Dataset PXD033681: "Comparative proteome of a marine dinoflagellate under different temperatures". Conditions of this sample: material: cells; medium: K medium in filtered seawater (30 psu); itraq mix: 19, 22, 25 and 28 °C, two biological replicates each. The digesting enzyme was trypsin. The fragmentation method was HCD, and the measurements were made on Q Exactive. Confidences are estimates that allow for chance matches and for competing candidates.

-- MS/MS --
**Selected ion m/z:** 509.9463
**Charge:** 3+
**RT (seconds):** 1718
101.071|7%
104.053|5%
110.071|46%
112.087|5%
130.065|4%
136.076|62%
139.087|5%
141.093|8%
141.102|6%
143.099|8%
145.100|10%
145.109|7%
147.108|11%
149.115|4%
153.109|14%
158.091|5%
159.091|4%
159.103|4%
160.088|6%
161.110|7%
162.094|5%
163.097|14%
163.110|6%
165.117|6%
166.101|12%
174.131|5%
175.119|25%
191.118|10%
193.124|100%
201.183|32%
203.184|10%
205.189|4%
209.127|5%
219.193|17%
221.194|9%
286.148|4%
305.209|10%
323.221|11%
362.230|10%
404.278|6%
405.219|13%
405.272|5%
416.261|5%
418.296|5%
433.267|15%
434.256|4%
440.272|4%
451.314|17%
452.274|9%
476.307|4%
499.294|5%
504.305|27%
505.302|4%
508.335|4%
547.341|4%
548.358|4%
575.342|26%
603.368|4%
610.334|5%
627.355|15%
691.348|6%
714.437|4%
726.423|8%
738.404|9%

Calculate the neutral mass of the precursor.
1526.817 Da, which is the difference m/z − 1.00728 multiplied by 3.

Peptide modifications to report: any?
Yes, it has an iTRAQ 8-plex tag on the N-terminus and oxidation on M8.

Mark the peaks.
175.119 -> y1 +R, 416.261 -> y3 +IQ, 691.348 -> y5 +QM(ox), 362.230 -> b1 +(itraq8)-G, 433.267 -> b2 +A, 504.305 -> b3 +A, 575.342 -> b4 +A, 738.404 -> b5 +Y, 158.091 -> y1-17, 286.148 -> y2-17, 499.294 -> y4-64, 627.355 -> y5-64, 726.423 -> y6-64, 405.272 -> a2, 476.307 -> a3, 101.071 -> Q immonium, 104.053 -> M immonium, 112.087 -> R-17 immonium, 136.076 -> Y immonium, 305.209 -> intact tag

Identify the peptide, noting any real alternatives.
(itraq8)-GAAAYVQM(ox)IQR
Assignment confidence: 0.99

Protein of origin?
isocitrate lyase (PCOR1329_LOCUS45473, A0ABN9U5Q3, Prorocentrum cordatum), residues 488 to 498 (not unique: other genes encoding it, 2).

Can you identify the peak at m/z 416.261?
The peak at m/z 416.261 is the ion y3, which here means the last 3 residues (IQR), charge 1+.

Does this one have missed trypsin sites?
Zero.